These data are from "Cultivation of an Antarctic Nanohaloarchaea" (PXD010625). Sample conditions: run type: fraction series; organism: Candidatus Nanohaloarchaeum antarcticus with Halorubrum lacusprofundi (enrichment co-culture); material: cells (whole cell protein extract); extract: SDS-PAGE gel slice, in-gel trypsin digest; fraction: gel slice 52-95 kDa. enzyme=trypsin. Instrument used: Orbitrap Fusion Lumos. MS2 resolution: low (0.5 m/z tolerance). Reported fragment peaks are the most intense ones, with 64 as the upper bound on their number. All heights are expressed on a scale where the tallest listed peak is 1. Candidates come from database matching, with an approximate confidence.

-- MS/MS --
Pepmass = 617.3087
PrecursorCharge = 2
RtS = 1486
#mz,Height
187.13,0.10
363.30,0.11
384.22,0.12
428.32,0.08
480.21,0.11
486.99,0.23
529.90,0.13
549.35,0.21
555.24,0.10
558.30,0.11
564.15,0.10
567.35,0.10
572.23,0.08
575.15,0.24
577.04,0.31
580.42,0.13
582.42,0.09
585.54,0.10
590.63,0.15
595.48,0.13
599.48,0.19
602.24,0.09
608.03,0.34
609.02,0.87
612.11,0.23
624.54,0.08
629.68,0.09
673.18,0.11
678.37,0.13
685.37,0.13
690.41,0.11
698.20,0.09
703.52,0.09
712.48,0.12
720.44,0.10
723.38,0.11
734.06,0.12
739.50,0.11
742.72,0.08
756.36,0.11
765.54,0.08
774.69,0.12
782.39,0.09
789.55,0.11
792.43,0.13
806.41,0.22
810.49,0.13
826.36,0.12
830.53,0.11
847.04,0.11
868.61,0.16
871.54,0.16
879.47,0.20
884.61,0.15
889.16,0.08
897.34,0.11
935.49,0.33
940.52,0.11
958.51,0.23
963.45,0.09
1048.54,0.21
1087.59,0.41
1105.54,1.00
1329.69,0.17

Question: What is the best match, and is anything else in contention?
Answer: KGIEQEWSEK [99%]

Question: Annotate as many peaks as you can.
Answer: 1105.54 y(9) | 1087.59 b(9) | 608.03 prec-H2O++ | 935.49 y(7) | 958.51 b(8) | 806.41 y(6) | 1048.54 y(8) | 549.35 y(4) | 871.54 b(7) | 685.37 b(6) | 678.37 y(5) | 363.30 y(3) | 940.52 b(8)-H2O | 428.32 b(4)

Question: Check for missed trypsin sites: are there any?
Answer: Number missed: 1, directly after K1.

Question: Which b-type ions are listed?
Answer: b4, b6, b7, b8 and b9.

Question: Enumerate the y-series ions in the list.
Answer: y3, y4, y5, y6, y7, y8 and y9.

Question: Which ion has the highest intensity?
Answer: Peak m/z 1105.54 -> y(9): the last 9 residues (GIEQEWSEK), charge 1+.